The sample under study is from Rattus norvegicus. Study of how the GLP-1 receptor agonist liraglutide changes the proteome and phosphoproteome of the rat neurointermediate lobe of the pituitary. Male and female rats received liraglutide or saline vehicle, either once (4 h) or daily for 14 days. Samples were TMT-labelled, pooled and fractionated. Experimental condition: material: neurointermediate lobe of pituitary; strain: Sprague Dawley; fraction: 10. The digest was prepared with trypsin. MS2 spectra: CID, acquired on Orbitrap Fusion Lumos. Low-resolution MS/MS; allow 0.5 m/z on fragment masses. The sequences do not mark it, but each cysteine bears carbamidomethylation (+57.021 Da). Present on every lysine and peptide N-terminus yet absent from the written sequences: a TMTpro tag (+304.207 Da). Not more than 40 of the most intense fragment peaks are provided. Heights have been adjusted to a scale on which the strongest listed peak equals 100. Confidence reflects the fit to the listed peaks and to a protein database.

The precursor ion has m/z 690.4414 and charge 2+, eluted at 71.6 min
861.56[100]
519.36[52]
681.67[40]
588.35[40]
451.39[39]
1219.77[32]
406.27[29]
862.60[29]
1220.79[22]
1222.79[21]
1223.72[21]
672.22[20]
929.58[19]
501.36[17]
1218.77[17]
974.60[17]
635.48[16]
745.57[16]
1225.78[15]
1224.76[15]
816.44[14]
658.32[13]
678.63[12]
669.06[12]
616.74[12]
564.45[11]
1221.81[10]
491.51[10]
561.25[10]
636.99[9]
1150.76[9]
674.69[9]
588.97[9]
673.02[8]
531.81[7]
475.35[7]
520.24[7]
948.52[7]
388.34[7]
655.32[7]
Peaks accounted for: {"451.39": "y1", "564.45": "y2", "635.48": "y3", "861.56": "y5", "974.60": "y6", "406.27": "b1", "519.36": "b2", "745.57": "b4", "816.44": "b5", "929.58": "b6", "501.36": "b2-H2O", "491.51": "a2", "588.35": "a3", "681.67": "precursor-H2O^2", "520.24": "b2 iso1", "862.60": "y5 iso1"}
Peptide: TIPEAIK - 99%
Monoisotopic mass: 1378.8681 Da
Error: +0.1 ppm
Share of listed intensity explained: 59%
Bonds covered: 5 of 6
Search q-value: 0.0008
From protein: Leucine rich repeats and calponin homology domain containing 2 (Lrch2, A0ABK0LZI9)
Residues the ladder does not order: P3-E4